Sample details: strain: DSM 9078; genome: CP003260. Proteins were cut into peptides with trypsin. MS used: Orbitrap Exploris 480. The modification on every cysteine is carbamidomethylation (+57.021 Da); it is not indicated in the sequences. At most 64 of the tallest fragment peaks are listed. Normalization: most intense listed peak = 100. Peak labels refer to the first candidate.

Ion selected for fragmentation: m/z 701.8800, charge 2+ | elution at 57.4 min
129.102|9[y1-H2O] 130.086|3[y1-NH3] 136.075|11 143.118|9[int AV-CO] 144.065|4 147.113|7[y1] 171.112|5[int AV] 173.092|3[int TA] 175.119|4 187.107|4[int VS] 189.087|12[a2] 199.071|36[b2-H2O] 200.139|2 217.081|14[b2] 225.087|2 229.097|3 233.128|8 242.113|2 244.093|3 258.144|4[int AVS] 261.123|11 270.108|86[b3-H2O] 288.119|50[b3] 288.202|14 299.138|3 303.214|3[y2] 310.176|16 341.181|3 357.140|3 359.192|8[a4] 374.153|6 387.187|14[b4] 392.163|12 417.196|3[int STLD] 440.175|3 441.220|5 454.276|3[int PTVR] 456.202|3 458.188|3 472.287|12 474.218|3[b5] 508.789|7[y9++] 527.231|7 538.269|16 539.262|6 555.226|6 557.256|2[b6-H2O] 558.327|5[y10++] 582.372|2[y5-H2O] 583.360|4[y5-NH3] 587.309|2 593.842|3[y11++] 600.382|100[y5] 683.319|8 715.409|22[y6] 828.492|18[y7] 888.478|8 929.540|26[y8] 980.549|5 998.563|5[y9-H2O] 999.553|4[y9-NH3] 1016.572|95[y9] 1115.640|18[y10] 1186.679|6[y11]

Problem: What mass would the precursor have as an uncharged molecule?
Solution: By the relation M = (m/z − 1.00728) × 2, M is 1401.745 Da.

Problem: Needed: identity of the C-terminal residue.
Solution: Lysine, i.e. K.

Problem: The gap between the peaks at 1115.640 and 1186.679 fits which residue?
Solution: The observed gap, 71.039, agrees with the residue mass of alanine (A), 71.037.

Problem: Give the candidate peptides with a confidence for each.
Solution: {"DTAVSTLDPTVRK": "confident"}

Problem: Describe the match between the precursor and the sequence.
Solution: That is an error of -0.6 ppm, since the calculated m/z is 701.8805.

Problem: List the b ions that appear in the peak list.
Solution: b2, b3, b4 and b5.

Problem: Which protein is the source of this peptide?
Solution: ABC-type dipeptide transport system, periplasmic component (Ferpe_0409, H9UAK6), residues 494 to 506.

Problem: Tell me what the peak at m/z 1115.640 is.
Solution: The peak at m/z 1115.640 is assigned to y10, which represents the last 10 residues (VSTLDPTVRK), charge 1+.